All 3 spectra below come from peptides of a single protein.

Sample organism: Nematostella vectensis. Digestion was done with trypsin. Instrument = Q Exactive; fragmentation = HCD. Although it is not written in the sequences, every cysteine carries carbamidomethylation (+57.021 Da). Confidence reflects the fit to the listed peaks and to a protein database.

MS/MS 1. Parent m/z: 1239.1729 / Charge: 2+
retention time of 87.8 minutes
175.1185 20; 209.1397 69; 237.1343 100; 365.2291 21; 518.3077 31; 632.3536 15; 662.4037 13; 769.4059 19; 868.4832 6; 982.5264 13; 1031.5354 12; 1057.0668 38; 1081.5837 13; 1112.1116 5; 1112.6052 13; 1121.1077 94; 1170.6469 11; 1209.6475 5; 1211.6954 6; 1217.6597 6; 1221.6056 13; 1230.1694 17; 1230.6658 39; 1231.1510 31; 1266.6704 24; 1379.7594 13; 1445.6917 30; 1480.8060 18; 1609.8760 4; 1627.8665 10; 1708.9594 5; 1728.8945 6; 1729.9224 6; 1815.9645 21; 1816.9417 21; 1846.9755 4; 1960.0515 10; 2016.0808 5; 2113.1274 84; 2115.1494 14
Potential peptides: {"HVKPSISTFTLGQVNVHNPFVR": "firm"}
Assigned peaks:
- y1, 175.1185
- a2, 209.1397
- b2, 237.1343
- b3, 365.2291
- y4, 518.3077
- y5, 632.3536
- b6, 662.4037
- y6, 769.4059
- y7, 868.4832
- y8, 982.5264
- y19++, 1057.0668
- y9, 1081.5837
- y20-H2O++, 1112.1116
- y20-NH3++, 1112.6052
- y20++, 1121.1077
- y21++, 1170.6469
- y10, 1209.6475
- b11, 1211.6954
- p-H2O++, 1230.1694
- p-NH3++, 1230.6658
- y11, 1266.6704
- y12, 1379.7594
- y13, 1480.8060
- b15, 1609.8760
- y14, 1627.8665
- b16, 1708.9594
- y15, 1728.8945
- y16, 1815.9645
- b18, 1960.0515
- y18, 2016.0808
- y19, 2113.1274

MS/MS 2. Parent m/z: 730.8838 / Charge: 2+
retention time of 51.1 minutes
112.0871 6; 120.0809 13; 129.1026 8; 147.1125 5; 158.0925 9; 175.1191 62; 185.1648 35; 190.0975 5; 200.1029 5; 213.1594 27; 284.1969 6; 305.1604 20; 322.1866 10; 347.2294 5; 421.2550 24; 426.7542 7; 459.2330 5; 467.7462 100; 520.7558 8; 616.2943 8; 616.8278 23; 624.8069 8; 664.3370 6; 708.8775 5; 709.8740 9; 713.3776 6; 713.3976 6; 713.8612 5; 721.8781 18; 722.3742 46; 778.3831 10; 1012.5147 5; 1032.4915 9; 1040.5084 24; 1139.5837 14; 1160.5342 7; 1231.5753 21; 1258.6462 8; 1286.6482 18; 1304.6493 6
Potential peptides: {"VLAQDRNNEVFR": "firm"}
Assigned peaks:
- immonium R-NH3, 112.0871
- immonium F, 120.0809
- y1-NH3, 158.0925
- y1, 175.1191
- a2, 185.1648
- AQ internal, 200.1029
- b2, 213.1594
- b3, 284.1969
- y2-NH3, 305.1604
- y2, 322.1866
- y3, 421.2550
- y7-NH3++, 459.2330
- y7++, 467.7462
- b9++, 520.7558
- y10-NH3++, 616.2943
- y10++, 624.8069
- y5, 664.3370
- p-H2O++, 721.8781
- p-NH3++, 722.3742
- y6, 778.3831
- a9, 1012.5147
- y8-NH3, 1032.4915
- b9, 1040.5084
- b10, 1139.5837
- y9-NH3, 1160.5342
- y10-NH3, 1231.5753
- a11, 1258.6462
- b11, 1286.6482

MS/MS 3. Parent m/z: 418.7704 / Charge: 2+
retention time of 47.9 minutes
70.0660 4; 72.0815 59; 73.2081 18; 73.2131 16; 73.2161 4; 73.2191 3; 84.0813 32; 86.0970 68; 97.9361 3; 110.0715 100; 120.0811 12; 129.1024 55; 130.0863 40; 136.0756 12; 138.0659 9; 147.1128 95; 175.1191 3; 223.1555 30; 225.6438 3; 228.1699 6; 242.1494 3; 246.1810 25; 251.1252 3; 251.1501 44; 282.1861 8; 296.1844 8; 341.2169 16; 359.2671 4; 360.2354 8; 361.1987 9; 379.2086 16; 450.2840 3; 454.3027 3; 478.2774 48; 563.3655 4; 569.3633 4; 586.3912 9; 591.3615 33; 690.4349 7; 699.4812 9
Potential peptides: {"HLQVIVK": "firm"}
Assigned peaks:
- immonium V, 72.0815
- immonium K-NH3, 84.0813
- immonium L/I, 86.0970
- immonium H, 110.0715
- y1-H2O, 129.1024
- y1-NH3, 130.0863
- y1, 147.1128
- a2, 223.1555
- y2-H2O, 228.1699
- LQ internal, 242.1494
- y2, 246.1810
- b2, 251.1501
- b5++, 296.1844
- LQV internal, 341.2169
- y3, 359.2671
- b3-H2O, 361.1987
- b3, 379.2086
- a4, 450.2840
- LQVI internal, 454.3027
- b4, 478.2774
- a5, 563.3655
- y5-NH3, 569.3633
- y5, 586.3912
- b5, 591.3615
- b6, 690.4349
- y6, 699.4812

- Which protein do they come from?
  Vitellogenin (NEMVEDRAFT_v1g205229, A7S177).

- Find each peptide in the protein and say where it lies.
  HVKPSISTFTLGQVNVHNPFVR (957-978), VLAQDRNNEVFR (1348-1359), HLQVIVK (1371-1377).

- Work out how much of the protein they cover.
  3% of the protein: 41 of 1488 residues.